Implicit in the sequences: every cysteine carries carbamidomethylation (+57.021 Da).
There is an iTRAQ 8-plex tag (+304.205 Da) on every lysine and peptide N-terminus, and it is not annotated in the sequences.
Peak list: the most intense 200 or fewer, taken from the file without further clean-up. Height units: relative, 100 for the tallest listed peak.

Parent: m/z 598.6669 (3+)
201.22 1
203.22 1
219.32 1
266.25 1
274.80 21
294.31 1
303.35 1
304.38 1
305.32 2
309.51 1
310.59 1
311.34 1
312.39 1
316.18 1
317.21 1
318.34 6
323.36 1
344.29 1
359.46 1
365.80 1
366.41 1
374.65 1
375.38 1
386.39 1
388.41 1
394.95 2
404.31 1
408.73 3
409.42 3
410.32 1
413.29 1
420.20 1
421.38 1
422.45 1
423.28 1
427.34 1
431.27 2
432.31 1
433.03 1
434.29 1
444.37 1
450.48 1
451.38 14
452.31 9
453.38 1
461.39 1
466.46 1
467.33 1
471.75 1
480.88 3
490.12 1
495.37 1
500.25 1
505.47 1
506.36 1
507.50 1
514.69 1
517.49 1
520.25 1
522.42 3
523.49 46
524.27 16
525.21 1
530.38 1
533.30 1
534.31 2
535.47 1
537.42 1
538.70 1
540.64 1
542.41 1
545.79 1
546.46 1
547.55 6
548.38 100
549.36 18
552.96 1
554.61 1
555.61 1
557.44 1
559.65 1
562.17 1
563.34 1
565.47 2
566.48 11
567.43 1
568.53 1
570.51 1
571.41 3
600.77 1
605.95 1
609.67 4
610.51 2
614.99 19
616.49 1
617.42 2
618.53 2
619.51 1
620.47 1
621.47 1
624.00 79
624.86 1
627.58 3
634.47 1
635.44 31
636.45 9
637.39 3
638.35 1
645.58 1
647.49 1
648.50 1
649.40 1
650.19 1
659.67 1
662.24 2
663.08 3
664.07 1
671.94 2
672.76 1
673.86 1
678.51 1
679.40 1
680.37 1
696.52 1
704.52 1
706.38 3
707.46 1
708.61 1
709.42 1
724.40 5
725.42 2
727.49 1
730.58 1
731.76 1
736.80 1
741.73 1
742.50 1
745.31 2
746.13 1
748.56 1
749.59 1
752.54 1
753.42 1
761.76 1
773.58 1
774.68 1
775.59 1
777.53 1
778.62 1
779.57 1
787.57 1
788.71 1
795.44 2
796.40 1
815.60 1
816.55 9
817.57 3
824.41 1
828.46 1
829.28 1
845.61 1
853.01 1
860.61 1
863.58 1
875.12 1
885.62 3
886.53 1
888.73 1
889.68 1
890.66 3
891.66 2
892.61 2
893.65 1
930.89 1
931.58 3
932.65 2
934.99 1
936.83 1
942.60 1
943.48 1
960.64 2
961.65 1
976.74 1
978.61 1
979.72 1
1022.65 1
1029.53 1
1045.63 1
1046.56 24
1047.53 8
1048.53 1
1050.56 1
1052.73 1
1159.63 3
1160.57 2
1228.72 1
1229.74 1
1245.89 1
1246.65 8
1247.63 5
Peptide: M[+15.9949]APPVDDLSPK
Conf.: high
Other contenders: none found
Modified residues: oxidation on M1 | Chemical formula: C65[13C]14H132N18[15N]2O24S | Backbone bonds with an ion: 6 of 10 | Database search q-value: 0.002 | Measured neutral mass: 1792.979 Da
Explained peaks: {"451.38": "y1", "548.38": "y2", "274.80": "y2^2", "635.44": "y3", "318.34": "y3^2", "816.55": "b5", "408.73": "b5^2", "931.58": "b6", "1046.56": "b7", "1159.63": "b8", "1246.65": "b9", "624.00": "b9^2", "480.88": "y6-18^2", "627.58": "y9-18^2", "663.08": "y10-18^2", "571.41": "b8-18^2", "614.99": "b9-18^2", "523.49": "b2 or b7^2", "549.36": "y2 iso1", "817.57": "b5 iso1", "932.65": "b6 iso1", "1047.53": "b7 iso1", "1160.57": "b8 iso1", "1247.63": "b9 iso1"}

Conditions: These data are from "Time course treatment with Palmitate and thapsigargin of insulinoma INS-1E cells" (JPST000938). The sample was prepared from Rattus rattus. The sample: material: INS-1E insulinoma cells; strain: INS-1E. enzyme=trypsin. Mass spectrometer: LTQ Orbitrap Velos. Fragmentation method: CID. MS2 resolution: low (0.5 m/z tolerance).